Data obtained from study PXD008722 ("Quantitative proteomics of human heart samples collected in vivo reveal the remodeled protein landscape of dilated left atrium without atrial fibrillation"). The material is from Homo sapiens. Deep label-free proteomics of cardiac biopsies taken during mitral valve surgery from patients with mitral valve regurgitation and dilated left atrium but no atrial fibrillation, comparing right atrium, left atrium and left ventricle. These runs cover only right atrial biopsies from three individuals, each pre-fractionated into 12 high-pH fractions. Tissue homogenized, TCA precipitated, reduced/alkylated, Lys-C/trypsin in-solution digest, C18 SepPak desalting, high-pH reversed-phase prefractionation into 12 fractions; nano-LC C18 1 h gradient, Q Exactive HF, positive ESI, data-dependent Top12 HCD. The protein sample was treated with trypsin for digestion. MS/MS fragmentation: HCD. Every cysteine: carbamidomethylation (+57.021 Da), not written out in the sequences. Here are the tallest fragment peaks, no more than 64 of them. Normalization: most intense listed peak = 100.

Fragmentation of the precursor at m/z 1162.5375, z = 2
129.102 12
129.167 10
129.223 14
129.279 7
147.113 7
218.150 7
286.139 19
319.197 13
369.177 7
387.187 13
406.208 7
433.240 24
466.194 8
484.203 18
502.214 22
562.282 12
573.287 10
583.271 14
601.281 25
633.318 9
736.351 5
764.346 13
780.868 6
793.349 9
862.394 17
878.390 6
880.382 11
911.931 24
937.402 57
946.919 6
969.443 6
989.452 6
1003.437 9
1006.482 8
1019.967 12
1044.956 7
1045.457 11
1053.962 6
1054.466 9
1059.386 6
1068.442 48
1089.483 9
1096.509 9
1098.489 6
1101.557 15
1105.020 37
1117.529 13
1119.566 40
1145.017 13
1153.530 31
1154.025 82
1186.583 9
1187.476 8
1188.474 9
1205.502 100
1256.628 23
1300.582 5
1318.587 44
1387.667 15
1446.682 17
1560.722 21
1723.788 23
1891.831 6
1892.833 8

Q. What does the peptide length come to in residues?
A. Residue count: 21.

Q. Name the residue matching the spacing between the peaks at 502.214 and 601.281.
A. The observed gap, 99.067, agrees with the residue mass of valine (V), 99.068.

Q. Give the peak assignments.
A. 147.113 is y1 +K; 218.150 is y2 +A; 319.197 is y3 +T; 433.240 is y4 +N; 562.282 is y5 +E; 633.318 is y6 +A; 793.349 is y7 +C; 880.382 is y8 +S; 937.402 is y9 +G; 1068.442 is y10 +M; 1205.502 is y11 +H; 1318.587 is y12 +I; 1446.682 is y13 +K; 1560.722 is y14 +N; 780.868 is y14^2+; 1723.788 is y15 +Y; 862.394 is y15^2+; 911.931 is y16^2+ +V; 969.443 is y17^2+ +D; 1019.967 is y18^2+ +T; 1105.020 is y20^2+ +GL; 286.139 is b3 +DGL; 387.187 is b4 +T; 502.214 is b5 +D; 601.281 is b6 +V; 764.346 is b7 +Y; 878.390 is b8 +N; 1006.482 is b9 +K; 1119.566 is b10 +I; 1256.628 is b11 +H; 1387.667 is b12 +M; 1891.831 is b17; 1003.437 is b18^2+ +N; 1053.962 is b19^2+ +T; 1089.483 is b20^2+ +A; 129.102 is y1-H2O; 1188.474 is y11-NH3; 1300.582 is y12-H2O; 1096.509 is y20-NH3^2+; 369.177 is b4-H2O; 484.203 is b5-H2O; 583.271 is b6-H2O; 989.452 is b9-NH3; 1101.557 is b10-H2O; 1044.956 is b19-H2O^2+; 1045.457 is b19-NH3^2+; 573.287 is a6; 736.351 is a7; 1153.530 is precursor-H2O^2+; 1154.025 is precursor-NH3^2+; 406.208 is int. YNK; 1054.466 is b19^2+ M+1; 1892.833 is b17 M+1

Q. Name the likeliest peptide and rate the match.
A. DGLTDVYNKIHMGSCAENTAK
Reliability: 99%